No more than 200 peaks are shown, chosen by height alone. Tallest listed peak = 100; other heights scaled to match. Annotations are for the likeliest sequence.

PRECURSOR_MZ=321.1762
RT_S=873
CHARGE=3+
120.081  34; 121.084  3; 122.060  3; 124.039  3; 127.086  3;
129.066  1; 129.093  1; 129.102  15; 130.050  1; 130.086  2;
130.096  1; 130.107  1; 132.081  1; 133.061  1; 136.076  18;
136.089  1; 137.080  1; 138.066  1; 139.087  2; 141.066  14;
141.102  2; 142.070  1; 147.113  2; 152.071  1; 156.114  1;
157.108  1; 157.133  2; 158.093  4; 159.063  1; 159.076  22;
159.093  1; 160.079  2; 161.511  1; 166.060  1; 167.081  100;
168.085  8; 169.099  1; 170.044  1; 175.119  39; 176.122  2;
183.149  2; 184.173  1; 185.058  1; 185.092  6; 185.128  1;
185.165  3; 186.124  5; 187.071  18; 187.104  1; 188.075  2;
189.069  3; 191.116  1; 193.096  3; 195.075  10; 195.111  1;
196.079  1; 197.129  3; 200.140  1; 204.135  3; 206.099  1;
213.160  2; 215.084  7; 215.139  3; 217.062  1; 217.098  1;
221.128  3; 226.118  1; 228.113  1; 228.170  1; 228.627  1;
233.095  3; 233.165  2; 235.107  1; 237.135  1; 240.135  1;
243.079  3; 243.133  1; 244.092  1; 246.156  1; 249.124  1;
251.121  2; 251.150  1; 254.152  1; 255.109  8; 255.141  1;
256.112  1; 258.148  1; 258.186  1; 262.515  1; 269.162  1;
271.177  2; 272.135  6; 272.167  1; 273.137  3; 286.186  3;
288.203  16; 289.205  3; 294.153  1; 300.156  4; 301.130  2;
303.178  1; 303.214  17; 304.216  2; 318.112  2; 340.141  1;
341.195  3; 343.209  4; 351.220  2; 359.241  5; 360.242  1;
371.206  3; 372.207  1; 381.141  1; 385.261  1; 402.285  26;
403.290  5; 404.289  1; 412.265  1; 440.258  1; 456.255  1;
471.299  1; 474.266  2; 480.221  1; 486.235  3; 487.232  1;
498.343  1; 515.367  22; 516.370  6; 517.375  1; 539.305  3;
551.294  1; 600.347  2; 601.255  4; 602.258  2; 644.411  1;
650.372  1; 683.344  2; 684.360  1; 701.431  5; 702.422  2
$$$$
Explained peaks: 175.119 y1, 303.214 y2, 402.285 y3, 515.367 y4, 258.186 y4^2+, 644.411 y5, 701.431 y6, 351.220 y6^2+, 318.112 b3, 157.108 y1-18, 158.093 y1-17, 286.186 y2-17, 498.343 y4-17, 243.079 b2-18, 233.095 a2, 300.156 internal-GEI, 176.122 y1 isotope, 304.216 y2 isotope, 403.290 y3 isotope, 404.289 y3 2nd isotope, 516.370 y4 isotope, 517.375 y4 2nd isotope
Hits:
1) EMGEIVKR, 99%
Modified residues: none
Calculated monoisotopic mass: 960.5063 Da
Mass error: +0.5 ppm
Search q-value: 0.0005
Stretches of unproven order: E1-M2
Another precursor seems to contribute: DRVDDALR (3+), giving 272.135 b2, 288.203 y2, 359.241 y3, 371.206 b3, 474.266 y4, 601.255 b5

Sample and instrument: Protease used: trypsin. The spectra come from Q Exactive HF, and fragmentation was by HCD.